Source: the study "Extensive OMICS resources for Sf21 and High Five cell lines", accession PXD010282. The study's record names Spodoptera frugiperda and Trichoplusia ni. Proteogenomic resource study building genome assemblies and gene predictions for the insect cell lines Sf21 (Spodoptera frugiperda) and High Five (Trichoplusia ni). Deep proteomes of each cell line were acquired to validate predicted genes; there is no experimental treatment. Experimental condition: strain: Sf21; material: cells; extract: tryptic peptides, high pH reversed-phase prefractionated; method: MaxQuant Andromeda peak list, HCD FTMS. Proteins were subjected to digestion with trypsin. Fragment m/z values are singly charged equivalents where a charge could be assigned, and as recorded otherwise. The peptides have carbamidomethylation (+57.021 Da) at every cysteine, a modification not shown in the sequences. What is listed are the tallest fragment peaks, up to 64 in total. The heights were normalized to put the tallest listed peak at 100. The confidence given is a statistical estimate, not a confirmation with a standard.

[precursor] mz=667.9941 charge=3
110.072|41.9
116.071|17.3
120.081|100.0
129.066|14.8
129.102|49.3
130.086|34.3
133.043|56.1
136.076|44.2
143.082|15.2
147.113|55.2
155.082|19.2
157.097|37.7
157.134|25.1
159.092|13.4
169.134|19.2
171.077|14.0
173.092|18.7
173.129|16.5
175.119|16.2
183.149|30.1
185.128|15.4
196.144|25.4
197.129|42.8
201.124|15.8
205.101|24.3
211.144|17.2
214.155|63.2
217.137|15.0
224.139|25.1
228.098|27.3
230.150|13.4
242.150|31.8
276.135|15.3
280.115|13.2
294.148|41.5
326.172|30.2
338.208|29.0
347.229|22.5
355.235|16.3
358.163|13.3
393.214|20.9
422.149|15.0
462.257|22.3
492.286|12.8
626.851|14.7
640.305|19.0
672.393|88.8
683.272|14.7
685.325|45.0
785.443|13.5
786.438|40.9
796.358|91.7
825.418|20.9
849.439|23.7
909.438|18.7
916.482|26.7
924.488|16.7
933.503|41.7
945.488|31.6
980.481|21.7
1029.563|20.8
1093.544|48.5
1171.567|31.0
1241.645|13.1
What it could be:
- LN(+0.98)HSSGAQICFNPLDSLK, likely
- LNHSSGAQ(+0.98)ICFNPLDSLK, unlikely
Localization is not certain.
Interpreted peaks for the leading candidate:
| m/z | ion |
|---|---|
| 147.113 | y1 |
| 347.229 | y3 |
| 462.257 | y4 |
| 672.393 | y6 |
| 786.438 | y7 |
| 933.503 | y8 |
| 1093.544 | y9 |
| 796.358 | b8 |
| 909.438 | b9 |
| 129.102 | y1-H2O |
| 130.086 | y1-NH3 |
| 916.482 | y8-NH3 |
| 201.124 | a2 |
| 326.172 | int(PLD) |
| 422.149 | int(CFN) |
| 110.072 | imm. H |
| 120.081 | imm. F |
| 133.043 | imm. C(cam) |